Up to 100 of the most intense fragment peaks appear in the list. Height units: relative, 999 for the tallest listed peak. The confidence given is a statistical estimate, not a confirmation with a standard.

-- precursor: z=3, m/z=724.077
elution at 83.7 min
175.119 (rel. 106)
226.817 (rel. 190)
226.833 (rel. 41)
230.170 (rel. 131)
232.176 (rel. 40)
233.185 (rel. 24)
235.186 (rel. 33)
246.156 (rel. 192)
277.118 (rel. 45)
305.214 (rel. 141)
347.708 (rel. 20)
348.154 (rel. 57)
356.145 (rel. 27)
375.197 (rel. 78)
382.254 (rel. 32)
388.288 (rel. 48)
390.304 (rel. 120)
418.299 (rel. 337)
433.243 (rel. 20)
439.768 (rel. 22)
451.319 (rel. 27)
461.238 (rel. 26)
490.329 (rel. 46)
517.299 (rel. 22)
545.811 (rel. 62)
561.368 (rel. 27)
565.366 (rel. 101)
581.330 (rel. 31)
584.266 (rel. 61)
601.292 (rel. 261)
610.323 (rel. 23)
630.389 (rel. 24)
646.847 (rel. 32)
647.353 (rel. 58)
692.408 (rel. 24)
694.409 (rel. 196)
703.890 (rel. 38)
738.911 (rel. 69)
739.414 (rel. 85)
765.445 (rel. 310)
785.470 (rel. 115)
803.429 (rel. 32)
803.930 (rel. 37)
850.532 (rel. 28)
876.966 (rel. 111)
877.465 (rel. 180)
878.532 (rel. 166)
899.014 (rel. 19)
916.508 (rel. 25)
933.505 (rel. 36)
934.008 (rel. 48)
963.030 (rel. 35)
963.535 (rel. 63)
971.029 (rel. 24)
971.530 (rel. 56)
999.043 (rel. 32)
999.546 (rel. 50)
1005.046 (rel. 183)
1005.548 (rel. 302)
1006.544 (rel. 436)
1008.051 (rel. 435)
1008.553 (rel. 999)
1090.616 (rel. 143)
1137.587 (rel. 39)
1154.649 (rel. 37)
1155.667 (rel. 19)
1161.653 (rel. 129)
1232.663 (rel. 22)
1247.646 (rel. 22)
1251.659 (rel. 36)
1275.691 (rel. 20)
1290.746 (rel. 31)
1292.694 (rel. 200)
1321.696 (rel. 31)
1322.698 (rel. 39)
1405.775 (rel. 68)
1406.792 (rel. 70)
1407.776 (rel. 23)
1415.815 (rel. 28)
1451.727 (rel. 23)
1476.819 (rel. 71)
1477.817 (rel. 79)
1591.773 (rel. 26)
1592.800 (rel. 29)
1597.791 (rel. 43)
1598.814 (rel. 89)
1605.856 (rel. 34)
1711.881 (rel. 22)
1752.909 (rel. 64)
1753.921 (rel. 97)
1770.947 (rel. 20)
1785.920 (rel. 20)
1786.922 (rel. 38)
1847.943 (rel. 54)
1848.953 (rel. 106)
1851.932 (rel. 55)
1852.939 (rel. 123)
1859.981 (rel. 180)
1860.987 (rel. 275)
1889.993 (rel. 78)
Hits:
1. [TMTpro]-IFEAIMAGK[TMTpro]PEEAR (0.99)
Modified residues: a TMTpro tag on the N-terminus and a TMTpro tag on K9; Theoretical neutral mass: 2169.2113 Da; Precursor neutral mass: 2169.209 Da
Fragment assignments:
* 418.299 = b1
* 765.445 = b4
* 601.292 = y5
* 1292.694 = y9
* 694.409 = b3
* 246.156 = y2
* 877.465 = y13++ isotope
* 878.532 = b5
* 1090.616 = y7
* 305.214 = intact tag
* 1161.653 = y8
* 390.304 = a1
* 785.470 = b9++
* 876.966 = y13++
* 175.119 = y1
* 565.366 = b2
* 1753.921 = y13 isotope
* 739.414 = y11++ isotope
* 1477.817 = y11 isotope
* 375.197 = y3
* 1476.819 = y11
* 738.911 = y11++
* 1405.775 = y10
* 1752.909 = y13
* 963.535 = b12++ isotope
* 545.811 = y7++
* 584.266 = y5-NH3
* 348.154 = internal FEA
* 803.930 = y12++ isotope
* 963.030 = b12++
* 1605.856 = y12
* 646.847 = y9++
* 803.429 = y12++
* 581.330 = y8++
* 850.532 = a5
* 356.145 = internal PEE
* 561.368 = internal AGK[TMTpro]
* 461.238 = internal FEAI
* 692.408 = internal MAGK[TMTpro]
* 517.299 = y6++

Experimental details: Peptides were generated by digestion with trypsin. Mass spectrometer: Orbitrap Fusion Lumos.